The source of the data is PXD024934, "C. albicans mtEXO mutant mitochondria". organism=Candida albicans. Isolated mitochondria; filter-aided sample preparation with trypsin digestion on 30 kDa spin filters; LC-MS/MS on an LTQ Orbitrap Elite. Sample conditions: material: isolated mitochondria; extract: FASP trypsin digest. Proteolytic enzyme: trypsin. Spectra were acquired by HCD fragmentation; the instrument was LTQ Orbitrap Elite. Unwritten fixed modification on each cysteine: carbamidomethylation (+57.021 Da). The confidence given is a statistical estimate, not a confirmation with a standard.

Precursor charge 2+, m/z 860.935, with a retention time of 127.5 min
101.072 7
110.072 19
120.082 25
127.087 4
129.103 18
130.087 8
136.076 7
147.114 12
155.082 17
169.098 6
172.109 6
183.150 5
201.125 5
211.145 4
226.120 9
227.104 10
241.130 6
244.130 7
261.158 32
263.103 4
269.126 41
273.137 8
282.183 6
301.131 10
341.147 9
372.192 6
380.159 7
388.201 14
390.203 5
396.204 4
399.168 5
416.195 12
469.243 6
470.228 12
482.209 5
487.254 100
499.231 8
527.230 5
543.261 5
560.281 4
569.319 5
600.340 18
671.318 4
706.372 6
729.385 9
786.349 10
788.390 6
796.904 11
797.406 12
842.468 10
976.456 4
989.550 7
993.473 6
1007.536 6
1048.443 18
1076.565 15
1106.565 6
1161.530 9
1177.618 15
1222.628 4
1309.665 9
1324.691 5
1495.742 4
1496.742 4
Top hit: GAPGNFTSFLELPENK, 99%
PTMs: none
Monoisotopic mass: 1719.8468 Da
Intensity explained: 70%
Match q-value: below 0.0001
Neutral mass: 1719.855 Da
Order taken from the database: G1-A2, G4-N5
Fragment ions:
101.072  a2
120.082  F immonium
127.087  int(PG-CO)
129.103  y1-H2O
130.087  y1-NH3
147.114  y1
155.082  int(PG)
169.098  int(AP)
183.150  int(LP-CO)
211.145  int(LP)
226.120  b3
227.104  int(PE)
244.130  y2-NH3
261.158  y2
269.126  int(PGN)
341.147  int(PEN)
372.192  y3-H2O
380.159  b5-NH3
390.203  y3
416.195  int(PGNF)
469.243  y4-H2O
470.228  y4-NH3
487.254  y4
527.230  b6-NH3
600.340  y5
729.385  y6
788.390  y14-NH3^2
796.904  y14^2
797.406  y14^2 isotope
842.468  y7
989.550  y8
1076.565  y9
1177.618  y10
1324.691  y11
1495.742  y13
1496.742  y13 isotope
Likely interfering peptide: HYLEQDFDLISSQSTLHAGFFK, 3+, precursor 861.76. Ions: b2 301.131, b4 543.261, b5 671.318, y6 706.372, b6 786.349, y9 1007.536, b8 1048.443, b9 1161.530, y11 1222.628, y12 1309.665